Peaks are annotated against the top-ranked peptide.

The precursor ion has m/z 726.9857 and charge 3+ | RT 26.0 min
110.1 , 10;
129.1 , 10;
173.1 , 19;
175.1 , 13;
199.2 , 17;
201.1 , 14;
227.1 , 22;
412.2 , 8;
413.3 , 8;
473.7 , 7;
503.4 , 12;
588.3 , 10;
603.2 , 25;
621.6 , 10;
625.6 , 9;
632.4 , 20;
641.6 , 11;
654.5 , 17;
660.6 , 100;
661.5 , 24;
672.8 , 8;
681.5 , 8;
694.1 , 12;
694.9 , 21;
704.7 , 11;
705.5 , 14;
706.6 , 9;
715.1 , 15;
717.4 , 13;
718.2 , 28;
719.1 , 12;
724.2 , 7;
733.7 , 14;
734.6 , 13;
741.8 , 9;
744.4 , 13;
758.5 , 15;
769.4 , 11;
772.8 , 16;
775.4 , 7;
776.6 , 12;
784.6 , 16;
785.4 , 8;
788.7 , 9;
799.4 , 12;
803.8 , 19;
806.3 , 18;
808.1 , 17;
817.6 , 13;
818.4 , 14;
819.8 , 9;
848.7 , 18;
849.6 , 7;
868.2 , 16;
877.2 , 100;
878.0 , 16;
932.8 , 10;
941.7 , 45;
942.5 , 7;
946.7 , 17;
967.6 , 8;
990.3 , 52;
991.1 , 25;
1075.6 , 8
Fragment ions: 173.1 is a(2), 175.1 is y(1), 201.1 is b(2), 473.7 is y(8)++, 503.4 is y(4), 603.2 is y(10)++, 632.4 is y(5), 660.6 is y(11)++ or y(18)+++, 672.8 is b(13)-H2O++, 733.7 is y(12)++, 775.4 is y(13)-H2O++, 784.6 is y(13)++, 799.4 is y(7)-H2O, 817.6 is y(7), 819.8 is y(14)++, 848.7 is y(15)++, 877.2 is y(16)++, 941.7 is y(17)++, 967.6 is b(18)++, 990.3 is y(18)++, 1075.6 is y(9)
Top hit: AEPEGGATFDEEEGKEEQAR
ID confidence: 99%
Also possible: none
Molecular formula: C89H135N25O39 | Monoisotopic mass: 2177.9349 Da | Bond coverage: 15 of 19 | Taxon: Toxoplasma gondii | Measured neutral mass: 2177.935 Da | Residues whose order the peaks leave open: A1-E2, F9-D10, G14-K15, E17-Q18

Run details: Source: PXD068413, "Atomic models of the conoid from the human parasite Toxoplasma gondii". The origin of the sample is Toxoplasma gondii. The proteins had been digested by trypsin. The peptides were measured on Orbitrap Eclipse. Fragment m/z values are accurate only to about 0.5.